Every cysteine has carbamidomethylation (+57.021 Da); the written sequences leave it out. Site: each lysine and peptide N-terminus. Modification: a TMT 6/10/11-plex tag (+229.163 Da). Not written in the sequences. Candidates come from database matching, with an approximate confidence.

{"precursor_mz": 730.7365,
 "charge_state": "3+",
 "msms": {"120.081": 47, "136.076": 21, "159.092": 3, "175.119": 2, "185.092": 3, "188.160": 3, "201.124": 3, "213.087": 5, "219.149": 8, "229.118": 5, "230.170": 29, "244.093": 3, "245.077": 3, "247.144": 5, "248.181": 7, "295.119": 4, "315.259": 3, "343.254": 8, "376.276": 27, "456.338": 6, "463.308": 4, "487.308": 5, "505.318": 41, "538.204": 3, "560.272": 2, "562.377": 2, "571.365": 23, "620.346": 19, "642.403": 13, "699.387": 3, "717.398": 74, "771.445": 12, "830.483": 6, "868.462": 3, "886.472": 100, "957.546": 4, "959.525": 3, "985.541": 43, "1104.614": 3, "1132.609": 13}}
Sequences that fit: {"LLDAEDVFVELPDEK": "confident, 99%"}
Modified residues: only the fixed ones
Calculated mass: 2189.1873 Da
Mass error: +0.2 ppm
Intensity explained: 90%
Cleavages seen: 14 of 14
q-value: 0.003
Precursor neutral mass: 2189.188 Da
Stretches of unproven order: none
Labelled peaks:
imm(F): 120.08
PD-CO internal: 185.09
LD-CO internal: 201.12
PD internal: 213.09
VF-CO internal: 219.15
LD internal: 229.12
intact tag: 230.17
ED internal: 245.08
VF internal: 247.14
a1: 315.26
b1: 343.25
y1: 376.28
b2: 456.34
y2-H2O: 487.31
y2: 505.32
b3: 571.37
y3: 620.35
b4: 642.40
y4-H2O: 699.39
y4: 717.40
b5: 771.45
y5: 830.48
b6-H2O: 868.46
b6: 886.47
a7: 957.55
y6: 959.53
b7: 985.54
a8: 1104.61
b8: 1132.61

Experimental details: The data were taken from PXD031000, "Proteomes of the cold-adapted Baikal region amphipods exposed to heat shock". Digested with trypsin. The spectra were recorded on Q Exactive. Processing: isotope clusters collapsed and converted to charge 1; other peaks left as measured.